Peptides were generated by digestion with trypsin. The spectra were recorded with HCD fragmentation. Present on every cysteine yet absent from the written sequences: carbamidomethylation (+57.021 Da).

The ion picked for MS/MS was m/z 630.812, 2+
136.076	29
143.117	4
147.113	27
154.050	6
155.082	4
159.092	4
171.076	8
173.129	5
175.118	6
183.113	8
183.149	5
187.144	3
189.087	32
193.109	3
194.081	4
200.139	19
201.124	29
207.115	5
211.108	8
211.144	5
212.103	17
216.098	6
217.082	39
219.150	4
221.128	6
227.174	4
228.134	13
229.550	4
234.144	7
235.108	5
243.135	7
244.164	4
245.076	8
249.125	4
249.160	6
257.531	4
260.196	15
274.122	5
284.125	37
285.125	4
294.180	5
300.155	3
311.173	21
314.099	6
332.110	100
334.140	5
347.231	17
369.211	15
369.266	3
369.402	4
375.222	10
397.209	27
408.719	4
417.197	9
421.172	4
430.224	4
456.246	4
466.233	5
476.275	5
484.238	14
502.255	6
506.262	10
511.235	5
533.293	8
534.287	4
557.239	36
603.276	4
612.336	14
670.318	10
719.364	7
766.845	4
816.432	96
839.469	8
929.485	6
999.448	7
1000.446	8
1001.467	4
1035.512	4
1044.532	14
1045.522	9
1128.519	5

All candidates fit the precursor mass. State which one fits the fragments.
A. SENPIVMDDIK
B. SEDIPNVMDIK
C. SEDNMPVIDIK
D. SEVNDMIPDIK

Result: B, SEDIPNVMDIK. Totals of matched b and y ions: 5 for A, 10 for B, 6 for C and 5 for D.

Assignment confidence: 0.99
Assignments:
m/z 147.11: y1
m/z 260.20: y2
m/z 375.22: y3
m/z 506.26: y4
m/z 719.36: y6
m/z 816.43: y7
m/z 408.72: y7++
m/z 1044.53: y9
m/z 217.08: b2
m/z 332.11: b3
m/z 456.25: y8-H2O++
m/z 314.10: b3-H2O
m/z 189.09: a2
m/z 311.17: internal PNV
m/z 557.24: internal PNVMD
m/z 670.32: internal PNVMDI